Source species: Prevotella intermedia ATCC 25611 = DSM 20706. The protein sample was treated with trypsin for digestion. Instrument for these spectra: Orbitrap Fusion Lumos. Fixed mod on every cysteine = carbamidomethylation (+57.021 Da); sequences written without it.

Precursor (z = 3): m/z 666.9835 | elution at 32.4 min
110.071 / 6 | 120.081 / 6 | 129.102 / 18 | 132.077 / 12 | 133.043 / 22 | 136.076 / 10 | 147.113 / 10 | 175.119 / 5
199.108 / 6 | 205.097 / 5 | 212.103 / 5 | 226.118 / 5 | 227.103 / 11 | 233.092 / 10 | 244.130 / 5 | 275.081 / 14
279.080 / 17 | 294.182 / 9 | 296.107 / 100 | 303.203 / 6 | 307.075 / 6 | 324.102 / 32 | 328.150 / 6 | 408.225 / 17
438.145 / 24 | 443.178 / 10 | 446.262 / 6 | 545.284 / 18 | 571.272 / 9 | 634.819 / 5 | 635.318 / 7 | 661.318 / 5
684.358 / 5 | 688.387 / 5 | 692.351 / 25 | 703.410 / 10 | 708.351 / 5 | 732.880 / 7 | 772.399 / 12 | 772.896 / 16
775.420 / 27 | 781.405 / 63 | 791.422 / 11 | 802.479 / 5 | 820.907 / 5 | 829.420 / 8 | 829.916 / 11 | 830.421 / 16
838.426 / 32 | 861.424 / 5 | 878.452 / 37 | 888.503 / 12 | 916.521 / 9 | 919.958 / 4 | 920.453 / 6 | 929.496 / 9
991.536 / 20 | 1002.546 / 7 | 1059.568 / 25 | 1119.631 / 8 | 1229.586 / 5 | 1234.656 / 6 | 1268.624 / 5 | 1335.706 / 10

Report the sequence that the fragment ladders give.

The precursor, m/z 666.9835 with charge state 3+, has neutral mass 1997.929 Da.

Here is the y series, read from the C-terminus and starting from water plus a proton (19.018):
y1 147.113: +128.095 = K
y2 294.182: +147.069 = F
y3 408.225: +114.043 = N
y4 545.284: +137.059 = H
y5 692.351: +147.067 = F
y6 791.422: +99.071 = V
y7 878.452: +87.030 = S
y8 991.536: +113.084 = L/I
y9 1119.631: +128.095 = K
y10 1234.656: +115.025 = D
y11 1335.706: +101.050 = T
Delta mass, final y ion to intact peptide (MH+): 663.23 = a stretch of undetermined residues

b fragments, read from the N-terminus, starting with one proton (1.007):
b2 324.102: +323.095 = a gap that fits C(+57.02) + Y (order open)
b3 438.145: +114.043 = N

Given the precursor mass, the b ion at 438.145 and the y ion at 1335.706 break bonds that are 226.09 apart: a gap that fits E + P (order open)

These singly charged ions give only part of the sequence: <323.095>N<226.09>TDKLSVFHNFK. L stands for leucine or isoleucine, which have the same mass.

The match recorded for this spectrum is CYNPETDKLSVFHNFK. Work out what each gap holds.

323.095 = C(cam)Y (calculated 323.094)
226.09 = PE (calculated 226.095)
The peptide's calculated mass is 1997.931 Da.

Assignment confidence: almost certain, 99%
Marked peaks: immonium H at 110.071, immonium F at 120.081, y1-H2O at 129.102, a1 at 133.043, immonium Y at 136.076, y1 at 147.113, internal PE-CO at 199.108, internal NP at 212.103, internal PE at 227.103, internal DK at 244.130, y2 at 294.182, a2 at 296.107, b2 at 324.102, internal PET at 328.150, y3 at 408.225, b3 at 438.145, internal PETD at 443.178, y4 at 545.284, internal PETDK at 571.272, internal PETDKL at 684.358, y5 at 692.351, y12++ at 732.880, y13-H2O++ at 772.399, y13-NH3++ at 772.896, y13++ at 781.405, y6 at 791.422, y14-H2O++ at 829.420, y14-NH3++ at 829.916, y14-NH3++ isotope at 830.421, y14++ at 838.426, y7-NH3 at 861.424, y7 at 878.452, y15++ at 919.958, y15++ isotope at 920.453, y8 at 991.536, y9 at 1119.631, y10 at 1234.656, y11 at 1335.706